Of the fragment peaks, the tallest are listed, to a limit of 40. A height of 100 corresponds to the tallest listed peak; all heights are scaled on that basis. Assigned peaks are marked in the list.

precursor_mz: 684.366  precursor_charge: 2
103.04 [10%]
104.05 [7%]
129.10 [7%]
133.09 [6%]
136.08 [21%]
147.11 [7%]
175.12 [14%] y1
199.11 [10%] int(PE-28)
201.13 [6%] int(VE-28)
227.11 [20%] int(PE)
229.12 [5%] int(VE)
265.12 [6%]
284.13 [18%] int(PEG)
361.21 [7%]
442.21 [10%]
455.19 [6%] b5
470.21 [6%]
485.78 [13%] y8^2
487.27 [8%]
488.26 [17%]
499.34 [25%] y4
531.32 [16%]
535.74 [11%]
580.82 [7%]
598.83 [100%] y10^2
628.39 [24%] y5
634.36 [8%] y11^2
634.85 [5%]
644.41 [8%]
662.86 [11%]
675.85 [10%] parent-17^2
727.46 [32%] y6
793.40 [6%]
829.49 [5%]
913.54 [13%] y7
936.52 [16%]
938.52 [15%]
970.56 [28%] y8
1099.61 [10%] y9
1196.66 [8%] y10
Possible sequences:
  [Carbamyl]-GAPEGWVEPVKR: very likely
Modified residues: carbamylation on the N-terminus; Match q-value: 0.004; Stretches of unproven order: P9-K11

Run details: Experimental condition: material: bacterial cells; medium: meat simulation medium; time: exponential growth phase. Cleavage enzyme: trypsin. The spectra come from Q Exactive HF-X, and fragmentation was by HCD.